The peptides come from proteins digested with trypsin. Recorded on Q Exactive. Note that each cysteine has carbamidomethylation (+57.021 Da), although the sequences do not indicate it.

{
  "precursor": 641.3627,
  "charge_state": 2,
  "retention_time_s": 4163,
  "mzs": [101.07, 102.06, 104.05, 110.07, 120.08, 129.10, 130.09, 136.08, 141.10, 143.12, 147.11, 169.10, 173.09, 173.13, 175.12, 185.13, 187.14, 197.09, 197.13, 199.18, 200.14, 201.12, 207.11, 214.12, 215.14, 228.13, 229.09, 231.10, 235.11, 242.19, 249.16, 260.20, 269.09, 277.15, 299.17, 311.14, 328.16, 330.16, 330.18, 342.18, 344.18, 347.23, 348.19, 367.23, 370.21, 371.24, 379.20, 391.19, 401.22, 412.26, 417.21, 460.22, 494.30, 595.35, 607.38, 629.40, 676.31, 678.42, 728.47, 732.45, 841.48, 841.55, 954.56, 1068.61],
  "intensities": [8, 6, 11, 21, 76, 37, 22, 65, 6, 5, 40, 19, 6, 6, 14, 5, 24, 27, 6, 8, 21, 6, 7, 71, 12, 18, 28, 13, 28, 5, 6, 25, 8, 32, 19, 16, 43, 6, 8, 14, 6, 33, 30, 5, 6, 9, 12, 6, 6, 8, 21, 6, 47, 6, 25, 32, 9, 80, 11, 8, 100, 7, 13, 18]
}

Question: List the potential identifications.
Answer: VNNLYALFSLK - high, 99%

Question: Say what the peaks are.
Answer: 120.08 is immonium F, 129.10 is y1-H2O, 130.09 is y1-NH3, 136.08 is immonium Y, 147.11 is y1, 173.13 is int. SL-CO, 185.13 is int. AL, 197.09 is b2-NH3, 200.14 is int. NL-CO, 201.12 is int. SL, 207.11 is int. YA-CO, 214.12 is b2, 228.13 is int. NL, 229.09 is int. NN, 235.11 is int. YA, 242.19 is y2-H2O, 249.16 is int. LY-CO, 260.20 is y2, 277.15 is int. LY, 311.14 is b3-NH3, 328.16 is b3, 342.18 is int. NNL, 347.23 is y3, 348.19 is int. LYA, 391.19 is int. NLY, 494.30 is y4, 607.38 is y5, 678.42 is y6, 841.48 is y7, 954.56 is y8, 1068.61 is y9

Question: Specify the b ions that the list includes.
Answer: b2 and b3.

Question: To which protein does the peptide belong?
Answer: Translocation and assembly module TamB C-terminal domain-containing protein (FUT82_11235, A0AAE6IUI4, Treponema phagedenis), residues 558 to 568; the same sequence is also encoded elsewhere (other genes: 1).

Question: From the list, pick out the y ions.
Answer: y1, y2, y3, y4, y5, y6, y7, y8 and y9.